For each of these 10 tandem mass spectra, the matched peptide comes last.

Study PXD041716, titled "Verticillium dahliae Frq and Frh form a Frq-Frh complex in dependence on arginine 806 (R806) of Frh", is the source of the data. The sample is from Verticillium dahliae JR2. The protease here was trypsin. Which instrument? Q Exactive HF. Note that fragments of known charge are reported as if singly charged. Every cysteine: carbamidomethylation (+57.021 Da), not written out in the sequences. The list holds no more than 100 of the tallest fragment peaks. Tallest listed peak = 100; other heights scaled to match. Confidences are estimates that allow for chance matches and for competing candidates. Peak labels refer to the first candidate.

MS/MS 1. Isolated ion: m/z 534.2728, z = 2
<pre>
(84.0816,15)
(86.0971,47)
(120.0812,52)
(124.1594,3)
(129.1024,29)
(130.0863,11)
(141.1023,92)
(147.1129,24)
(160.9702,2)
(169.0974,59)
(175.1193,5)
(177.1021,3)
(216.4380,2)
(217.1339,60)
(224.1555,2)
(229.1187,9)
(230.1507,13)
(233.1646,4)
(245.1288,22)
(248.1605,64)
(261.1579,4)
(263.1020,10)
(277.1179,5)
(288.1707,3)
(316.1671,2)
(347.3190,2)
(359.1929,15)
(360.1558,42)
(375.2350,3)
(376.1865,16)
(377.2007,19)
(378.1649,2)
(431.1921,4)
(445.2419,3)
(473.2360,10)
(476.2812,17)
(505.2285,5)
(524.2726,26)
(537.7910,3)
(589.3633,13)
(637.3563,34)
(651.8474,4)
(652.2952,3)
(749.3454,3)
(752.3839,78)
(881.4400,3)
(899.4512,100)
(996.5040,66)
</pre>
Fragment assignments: 147.1129 y1 | 248.1605 y2 | 377.2007 y3 | 524.2726 y4 | 637.3563 y5 | 752.3839 y6 | 899.4512 y7 | 996.5040 y8 | 169.0974 b2 | 316.1671 b3 | 431.1921 b4 | 129.1024 y1-H2O | 130.0863 y1-NH3 | 230.1507 y2-H2O | 359.1929 y3-H2O | 881.4400 y7-H2O | 141.1023 a2 | 288.1707 a3 | 217.1339 internal PF-CO | 229.1187 internal DL | 233.1646 internal LF-CO | 245.1288 internal PF | 261.1579 internal LF | 263.1020 internal FD | 277.1179 internal FE | 360.1558 internal PFD | 376.1865 internal FDL | 378.1649 internal FET | 473.2360 internal PFDL | 505.2285 internal DLFE | 749.3454 internal PFDLFE | 84.0816 K-NH3 immonium | 86.0971 L/I immonium | 120.0812 F immonium
Possible sequences:
* APFDLFETK (99%)

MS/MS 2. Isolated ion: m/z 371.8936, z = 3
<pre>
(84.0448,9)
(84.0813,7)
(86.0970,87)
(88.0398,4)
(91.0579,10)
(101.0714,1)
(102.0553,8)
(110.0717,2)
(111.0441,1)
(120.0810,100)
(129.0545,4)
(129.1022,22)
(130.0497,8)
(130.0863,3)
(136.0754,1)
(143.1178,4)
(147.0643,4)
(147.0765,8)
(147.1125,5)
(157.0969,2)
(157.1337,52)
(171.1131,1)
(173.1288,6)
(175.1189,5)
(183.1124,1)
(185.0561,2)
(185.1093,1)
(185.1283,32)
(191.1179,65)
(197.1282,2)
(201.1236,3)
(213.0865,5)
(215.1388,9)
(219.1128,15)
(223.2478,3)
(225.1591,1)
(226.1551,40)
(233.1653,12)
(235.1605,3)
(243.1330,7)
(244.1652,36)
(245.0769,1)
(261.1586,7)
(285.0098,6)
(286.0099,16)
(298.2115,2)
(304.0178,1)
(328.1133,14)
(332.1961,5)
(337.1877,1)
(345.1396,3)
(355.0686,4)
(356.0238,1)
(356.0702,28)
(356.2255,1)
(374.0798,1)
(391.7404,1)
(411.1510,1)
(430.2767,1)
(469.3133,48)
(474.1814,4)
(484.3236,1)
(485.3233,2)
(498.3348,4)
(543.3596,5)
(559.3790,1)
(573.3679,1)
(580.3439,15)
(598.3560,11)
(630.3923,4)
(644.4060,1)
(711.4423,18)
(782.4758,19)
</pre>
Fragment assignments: 147.1125 y1 | 244.1652 y2 | 469.3133 y4 | 235.1605 y4 2+ | 598.3560 y5 | 711.4423 y6 | 356.2255 y6 2+ | 782.4758 y7 | 391.7404 y7 2+ | 219.1128 b2 | 332.1961 b3 | 129.1022 y1-H2O | 130.0863 y1-NH3 | 226.1551 y2-H2O | 580.3439 y5-H2O | 191.1179 a2 | 157.1337 internal LA-CO | 185.1283 internal LA | 215.1388 internal IE-CO | 233.1653 internal FL-CO | 243.1330 internal IE | 261.1586 internal FL | 298.2115 internal LAI | 84.0448 E-H2O immonium | 84.0813 K-NH3 immonium | 86.0970 L/I immonium | 102.0553 E immonium | 120.0810 F immonium
Possible sequences:
* AFLAIEPKPK (99%)

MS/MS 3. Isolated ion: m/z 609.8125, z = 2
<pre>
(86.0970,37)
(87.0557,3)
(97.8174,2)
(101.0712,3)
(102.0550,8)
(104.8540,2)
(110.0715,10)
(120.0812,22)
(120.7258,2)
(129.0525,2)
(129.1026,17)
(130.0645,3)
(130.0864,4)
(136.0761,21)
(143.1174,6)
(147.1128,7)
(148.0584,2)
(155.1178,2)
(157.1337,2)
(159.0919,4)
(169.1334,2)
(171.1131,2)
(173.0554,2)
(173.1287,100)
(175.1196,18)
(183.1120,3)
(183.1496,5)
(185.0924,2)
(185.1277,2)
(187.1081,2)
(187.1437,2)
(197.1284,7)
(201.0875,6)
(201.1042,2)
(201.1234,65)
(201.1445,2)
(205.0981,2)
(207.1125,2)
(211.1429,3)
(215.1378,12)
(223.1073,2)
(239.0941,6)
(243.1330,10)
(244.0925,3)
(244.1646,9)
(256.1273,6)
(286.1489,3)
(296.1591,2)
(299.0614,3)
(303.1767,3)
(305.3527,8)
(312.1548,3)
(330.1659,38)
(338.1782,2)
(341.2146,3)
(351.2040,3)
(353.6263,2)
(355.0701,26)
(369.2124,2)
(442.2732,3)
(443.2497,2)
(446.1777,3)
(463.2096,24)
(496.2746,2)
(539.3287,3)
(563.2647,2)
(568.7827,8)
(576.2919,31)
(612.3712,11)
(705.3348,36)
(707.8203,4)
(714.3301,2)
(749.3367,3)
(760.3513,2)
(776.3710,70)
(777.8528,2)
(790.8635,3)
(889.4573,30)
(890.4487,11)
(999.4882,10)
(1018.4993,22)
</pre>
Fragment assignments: 175.1196 y1 | 303.1767 y2 | 463.2096 y3 | 576.2919 y4 | 705.3348 y5 | 776.3710 y6 | 889.4573 y7 | 1018.4993 y8 | 201.1234 b2 | 330.1659 b3 | 443.2497 b4 | 286.1489 y2-NH3 | 446.1777 y3-NH3 | 183.1120 b2-H2O | 312.1548 b3-H2O | 496.2746 b5-H2O | 173.1287 a2 | 157.1337 internal LA-CO | 185.1277 internal LA | 201.0875 internal AE | 215.1378 internal LE-CO | 243.1330 internal LE | 86.0970 L/I immonium | 101.0712 Q immonium | 102.0550 E immonium
Possible sequences:
* SLELAEICQR (99%)

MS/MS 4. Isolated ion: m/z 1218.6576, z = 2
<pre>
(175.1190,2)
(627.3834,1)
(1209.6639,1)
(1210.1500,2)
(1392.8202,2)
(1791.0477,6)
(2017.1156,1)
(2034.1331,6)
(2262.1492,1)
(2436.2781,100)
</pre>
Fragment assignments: 175.1190 y1 | 627.3834 y5 | 1392.8202 y12 | 1791.0477 y15 | 2034.1331 y17 | 2017.1156 y17-NH3 | 1210.1500 precursor-NH3 2+
Possible sequences:
* SLSDQDRELPQISNLLPLLER (90%)

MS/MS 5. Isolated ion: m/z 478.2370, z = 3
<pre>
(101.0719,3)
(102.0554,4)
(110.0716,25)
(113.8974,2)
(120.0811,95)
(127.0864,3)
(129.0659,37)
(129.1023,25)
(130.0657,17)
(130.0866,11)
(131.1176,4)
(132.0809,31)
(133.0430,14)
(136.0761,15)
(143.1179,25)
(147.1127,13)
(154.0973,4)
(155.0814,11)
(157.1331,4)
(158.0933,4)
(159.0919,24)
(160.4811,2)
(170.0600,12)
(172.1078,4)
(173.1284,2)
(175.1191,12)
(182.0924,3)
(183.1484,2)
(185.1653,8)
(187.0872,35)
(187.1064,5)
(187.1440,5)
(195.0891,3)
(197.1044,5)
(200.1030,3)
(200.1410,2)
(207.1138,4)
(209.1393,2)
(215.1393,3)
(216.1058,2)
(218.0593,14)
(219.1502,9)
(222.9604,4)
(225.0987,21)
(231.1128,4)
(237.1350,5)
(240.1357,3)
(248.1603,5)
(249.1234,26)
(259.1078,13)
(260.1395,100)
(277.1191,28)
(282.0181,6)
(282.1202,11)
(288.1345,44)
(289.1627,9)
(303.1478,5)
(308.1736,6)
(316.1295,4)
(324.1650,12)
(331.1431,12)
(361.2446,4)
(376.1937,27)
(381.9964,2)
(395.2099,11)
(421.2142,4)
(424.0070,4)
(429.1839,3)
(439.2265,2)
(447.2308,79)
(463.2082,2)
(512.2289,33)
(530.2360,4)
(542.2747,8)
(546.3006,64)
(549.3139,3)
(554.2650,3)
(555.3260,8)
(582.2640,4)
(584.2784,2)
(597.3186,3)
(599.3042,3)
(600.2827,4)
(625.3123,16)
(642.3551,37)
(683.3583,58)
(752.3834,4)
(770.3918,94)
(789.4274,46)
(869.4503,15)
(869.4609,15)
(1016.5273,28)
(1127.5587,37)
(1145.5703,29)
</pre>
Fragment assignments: 175.1191 y1 | 289.1627 y3 | 376.1937 y4 | 447.2308 y5 | 546.3006 y6 | 683.3583 y7 | 770.3918 y8 | 869.4609 y9 | 1016.5273 y10 | 1145.5703 y11 | 288.1345 b2 | 158.0933 y1-NH3 | 752.3834 y8-H2O | 1127.5587 y11-H2O | 260.1395 a2 | 187.1064 internal VS | 197.1044 internal SH-CO | 209.1393 internal HV-CO | 225.0987 internal SH | 237.1350 internal HV | 249.1234 internal EF-CO | 259.1078 internal EF-H2O | 277.1191 internal EF | 308.1736 internal HVA | 316.1295 internal WE | 324.1650 internal VSH | 102.0554 E immonium | 110.0716 H immonium | 120.0811 F immonium | 159.0919 W immonium
Possible sequences:
* TWEFVSHVASGGR (99%)

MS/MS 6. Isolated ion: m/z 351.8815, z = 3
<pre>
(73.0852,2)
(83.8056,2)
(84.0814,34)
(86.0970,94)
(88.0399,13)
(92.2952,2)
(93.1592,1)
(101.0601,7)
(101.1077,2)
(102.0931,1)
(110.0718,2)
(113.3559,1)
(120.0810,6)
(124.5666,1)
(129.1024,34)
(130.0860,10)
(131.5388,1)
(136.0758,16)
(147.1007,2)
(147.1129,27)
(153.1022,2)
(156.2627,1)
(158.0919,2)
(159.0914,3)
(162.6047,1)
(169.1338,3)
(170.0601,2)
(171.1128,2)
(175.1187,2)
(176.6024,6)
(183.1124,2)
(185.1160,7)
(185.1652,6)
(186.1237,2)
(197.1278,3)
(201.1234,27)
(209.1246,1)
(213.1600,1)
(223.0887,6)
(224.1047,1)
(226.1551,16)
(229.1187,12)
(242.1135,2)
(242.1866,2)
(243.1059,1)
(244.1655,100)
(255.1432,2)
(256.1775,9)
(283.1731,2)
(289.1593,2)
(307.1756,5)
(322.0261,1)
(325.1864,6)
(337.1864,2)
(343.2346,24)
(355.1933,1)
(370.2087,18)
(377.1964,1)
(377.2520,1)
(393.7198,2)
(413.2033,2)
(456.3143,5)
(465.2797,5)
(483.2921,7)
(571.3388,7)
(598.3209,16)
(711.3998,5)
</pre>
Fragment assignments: 147.1129 y1 | 244.1655 y2 | 343.2346 y3 | 456.3143 y4 | 571.3388 y5 | 186.1237 b2 | 283.1731 b3 | 370.2087 b4 | 483.2921 b5 | 598.3209 b6 | 711.3998 b7 | 129.1024 y1-H2O | 130.0860 y1-NH3 | 226.1551 y2-H2O | 176.6024 b4-H2O 2+ | 465.2797 b5-H2O | 101.1077 a1 | 169.1338 internal VP-CO | 183.1124 internal SL-H2O | 185.1652 internal IV-CO | 197.1278 internal VP | 201.1234 internal SL | 213.1600 internal IV | 224.1047 internal GPS-H2O | 229.1187 internal LD | 242.1135 internal GPS | 413.2033 internal PSLD | 84.0814 K-NH3 immonium | 86.0970 L/I immonium | 88.0399 D immonium
Possible sequences:
* KGPSLDIVPK (99%)

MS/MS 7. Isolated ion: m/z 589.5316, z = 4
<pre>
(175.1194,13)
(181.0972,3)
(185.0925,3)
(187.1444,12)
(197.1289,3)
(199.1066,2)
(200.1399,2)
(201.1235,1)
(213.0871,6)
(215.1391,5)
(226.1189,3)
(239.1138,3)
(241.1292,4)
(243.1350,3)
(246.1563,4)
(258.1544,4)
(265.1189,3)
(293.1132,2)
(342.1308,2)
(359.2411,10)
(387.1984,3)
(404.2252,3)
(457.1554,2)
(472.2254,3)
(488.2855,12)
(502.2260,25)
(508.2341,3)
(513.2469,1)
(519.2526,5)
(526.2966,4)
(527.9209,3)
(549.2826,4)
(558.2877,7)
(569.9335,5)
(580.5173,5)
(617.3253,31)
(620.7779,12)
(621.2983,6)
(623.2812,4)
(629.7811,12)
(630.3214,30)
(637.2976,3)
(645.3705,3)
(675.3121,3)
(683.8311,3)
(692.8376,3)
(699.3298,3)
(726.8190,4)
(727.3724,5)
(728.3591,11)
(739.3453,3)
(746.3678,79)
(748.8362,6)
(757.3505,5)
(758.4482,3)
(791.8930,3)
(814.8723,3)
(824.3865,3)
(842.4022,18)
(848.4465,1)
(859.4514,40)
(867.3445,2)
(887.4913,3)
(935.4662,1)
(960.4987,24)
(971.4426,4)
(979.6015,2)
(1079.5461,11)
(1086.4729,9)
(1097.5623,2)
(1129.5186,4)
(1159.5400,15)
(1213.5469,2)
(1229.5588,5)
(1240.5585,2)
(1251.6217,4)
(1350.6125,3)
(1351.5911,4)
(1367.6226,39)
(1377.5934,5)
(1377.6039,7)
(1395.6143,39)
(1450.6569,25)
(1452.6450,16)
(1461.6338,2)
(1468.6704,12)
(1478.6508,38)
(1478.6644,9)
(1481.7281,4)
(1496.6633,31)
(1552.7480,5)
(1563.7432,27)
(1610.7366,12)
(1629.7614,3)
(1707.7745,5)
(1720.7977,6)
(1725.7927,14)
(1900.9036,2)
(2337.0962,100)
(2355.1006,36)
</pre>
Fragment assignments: 175.1194 y1 | 246.1563 y2 | 359.2411 y3 | 488.2855 y4 | 617.3253 y5 | 746.3678 y6 | 859.4514 y7 | 960.4987 y8 | 1097.5623 y9 | 549.2826 y9 2+ | 692.8376 y12 2+ | 814.8723 y14 2+ | 1725.7927 y15 | 258.1544 b2 | 387.1984 b3 | 502.2260 b4 | 630.3214 b5 | 727.3724 b6 | 842.4022 b7 | 971.4426 b8 | 1086.4729 b9 | 629.7811 b11 2+ | 1395.6143 b12 | 1496.6633 b13 | 748.8362 b13 2+ | 623.2812 b16 3+ | 728.3591 y6-H2O | 1079.5461 y9-H2O | 1251.6217 y11-H2O | 683.8311 y12-H2O 2+ | 1610.7366 y14-H2O | 1707.7745 y15-H2O | 241.1292 b2-NH3 | 824.3865 b7-H2O | 620.7779 b11-H2O 2+ | 1377.6039 b12-H2O | 1478.6508 b13-H2O | 1367.6226 a12 | 1468.6704 a13 | 2355.1006 precursor | 185.0925 internal PD-CO | 187.1444 internal TI-CO | 197.1289 internal TI-H2O | 213.0871 internal PD | 215.1391 internal TI | 239.1138 internal TH | 243.1350 internal IE | 342.1308 internal PDE | 457.1554 internal PDED
Possible sequences:
* TREDKPDEDATHTIEEELAR (99%)

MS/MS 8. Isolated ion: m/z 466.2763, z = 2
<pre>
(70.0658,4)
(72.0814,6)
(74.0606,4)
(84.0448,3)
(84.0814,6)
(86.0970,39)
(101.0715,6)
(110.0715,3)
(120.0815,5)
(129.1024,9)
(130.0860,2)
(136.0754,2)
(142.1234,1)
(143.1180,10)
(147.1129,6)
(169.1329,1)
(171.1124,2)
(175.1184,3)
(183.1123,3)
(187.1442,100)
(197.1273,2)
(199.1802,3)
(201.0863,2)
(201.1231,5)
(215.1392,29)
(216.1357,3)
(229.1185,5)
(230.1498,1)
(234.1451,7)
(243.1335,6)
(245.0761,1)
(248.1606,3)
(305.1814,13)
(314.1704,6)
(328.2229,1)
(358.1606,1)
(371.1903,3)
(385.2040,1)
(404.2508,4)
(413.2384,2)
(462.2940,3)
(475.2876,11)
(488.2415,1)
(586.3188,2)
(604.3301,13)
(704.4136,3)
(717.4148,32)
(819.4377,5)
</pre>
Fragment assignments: 147.1129 y1 | 234.1451 y2 | 305.1814 y3 | 404.2508 y4 | 475.2876 y5 | 604.3301 y6 | 717.4148 y7 | 215.1392 b2 | 328.2229 b3 | 129.1024 y1-H2O | 130.0860 y1-NH3 | 216.1357 y2-H2O | 586.3188 y6-H2O | 197.1273 b2-H2O | 74.0606 a1 | 187.1442 a2 | 143.1180 internal AV-CO | 171.1124 internal AV | 201.0863 internal EA | 243.1335 internal LE | 314.1704 internal LEA | 371.1903 internal EAVA | 413.2384 internal LEAV | 72.0814 V immonium | 84.0448 E-H2O immonium | 84.0814 K-NH3 immonium | 86.0970 L/I immonium
Possible sequences:
* TLLEAVASK (99%)

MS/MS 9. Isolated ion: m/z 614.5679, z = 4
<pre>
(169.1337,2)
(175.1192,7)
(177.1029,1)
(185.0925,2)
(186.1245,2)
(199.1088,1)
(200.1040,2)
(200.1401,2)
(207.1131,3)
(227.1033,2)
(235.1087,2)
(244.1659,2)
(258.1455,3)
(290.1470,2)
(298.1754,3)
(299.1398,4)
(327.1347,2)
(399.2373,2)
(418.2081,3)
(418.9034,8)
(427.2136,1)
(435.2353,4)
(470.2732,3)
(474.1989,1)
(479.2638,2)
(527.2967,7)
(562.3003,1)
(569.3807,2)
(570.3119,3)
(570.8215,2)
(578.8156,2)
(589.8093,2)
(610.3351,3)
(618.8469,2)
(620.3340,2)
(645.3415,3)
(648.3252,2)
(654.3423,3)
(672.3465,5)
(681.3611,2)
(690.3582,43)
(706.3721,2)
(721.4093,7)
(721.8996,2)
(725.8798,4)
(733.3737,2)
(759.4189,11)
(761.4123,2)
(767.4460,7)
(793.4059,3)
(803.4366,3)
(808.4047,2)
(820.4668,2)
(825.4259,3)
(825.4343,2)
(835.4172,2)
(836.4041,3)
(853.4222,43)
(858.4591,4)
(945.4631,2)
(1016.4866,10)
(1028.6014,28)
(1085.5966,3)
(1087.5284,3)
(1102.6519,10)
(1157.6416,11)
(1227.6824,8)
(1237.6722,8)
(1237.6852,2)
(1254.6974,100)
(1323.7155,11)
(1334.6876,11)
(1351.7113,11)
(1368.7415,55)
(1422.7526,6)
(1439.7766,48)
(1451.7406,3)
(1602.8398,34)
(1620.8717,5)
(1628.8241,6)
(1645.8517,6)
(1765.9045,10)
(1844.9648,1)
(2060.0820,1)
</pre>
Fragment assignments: 175.1192 y1 | 435.2353 y3 | 759.4189 y6 | 1028.6014 y8 | 1157.6416 y9 | 1254.6974 y10 | 418.9034 y10 3+ | 1368.7415 y11 | 1439.7766 y12 | 1602.8398 y13 | 1765.9045 y14 | 200.1401 b2 | 399.2373 b4 | 470.2732 b5 | 527.2967 b6 | 690.3582 b7 | 853.4222 b8 | 427.2136 b8 2+ | 1016.4866 b9 | 1087.5284 b10 | 418.2081 y3-NH3 | 645.3415 y5-NH3 | 1237.6722 y10-NH3 | 618.8469 y10-H2O 2+ | 1351.7113 y11-NH3 | 1422.7526 y12-NH3 | 793.4059 y13-NH3 2+ | 672.3465 b7-H2O | 835.4172 b8-H2O | 945.4631 b17-H2O 2+ | 825.4259 a8 | 199.1088 internal PE-CO | 200.1040 internal AQ | 207.1131 internal YA-CO | 227.1033 internal PE | 235.1087 internal YA | 299.1398 internal YY-CO | 327.1347 internal YY
Possible sequences:
* KAQAAGYYYANPELRPNLPYR (99%)

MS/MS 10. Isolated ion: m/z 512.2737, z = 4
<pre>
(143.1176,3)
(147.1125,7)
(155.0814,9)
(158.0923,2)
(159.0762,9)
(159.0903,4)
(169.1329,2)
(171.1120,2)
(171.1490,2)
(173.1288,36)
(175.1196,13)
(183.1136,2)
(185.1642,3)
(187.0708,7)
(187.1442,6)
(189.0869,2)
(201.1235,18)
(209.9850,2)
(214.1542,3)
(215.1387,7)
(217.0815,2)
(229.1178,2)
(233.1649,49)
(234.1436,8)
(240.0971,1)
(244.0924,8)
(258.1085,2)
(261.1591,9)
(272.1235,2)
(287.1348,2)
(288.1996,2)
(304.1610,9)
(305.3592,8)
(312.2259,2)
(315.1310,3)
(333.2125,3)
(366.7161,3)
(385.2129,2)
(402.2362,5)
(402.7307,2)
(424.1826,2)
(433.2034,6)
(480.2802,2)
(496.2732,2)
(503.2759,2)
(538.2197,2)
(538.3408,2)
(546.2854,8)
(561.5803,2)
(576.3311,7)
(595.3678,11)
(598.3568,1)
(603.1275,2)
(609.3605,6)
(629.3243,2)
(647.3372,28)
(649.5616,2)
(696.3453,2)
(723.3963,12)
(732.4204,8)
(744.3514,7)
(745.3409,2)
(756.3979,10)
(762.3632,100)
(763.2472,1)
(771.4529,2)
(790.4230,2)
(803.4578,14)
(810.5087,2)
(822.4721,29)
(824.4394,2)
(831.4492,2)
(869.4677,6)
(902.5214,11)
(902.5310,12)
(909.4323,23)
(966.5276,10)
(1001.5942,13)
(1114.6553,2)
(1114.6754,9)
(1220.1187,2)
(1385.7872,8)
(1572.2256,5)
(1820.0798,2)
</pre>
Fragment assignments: 175.1196 y1 | 288.1996 y2 | 538.3408 y4 | 595.3678 y5 | 732.4204 y6 | 366.7161 y6 2+ | 803.4578 y7 | 402.2362 y7 2+ | 902.5310 y8 | 1001.5942 y9 | 1114.6754 y10 | 1385.7872 y13 | 244.0924 b3 | 315.1310 b4 | 158.0923 y1-NH3 | 261.1591 y4-NH3 2+ | 287.1348 a4
Possible sequences:
* GADAASSTGDVLVVAHGHILR (99%)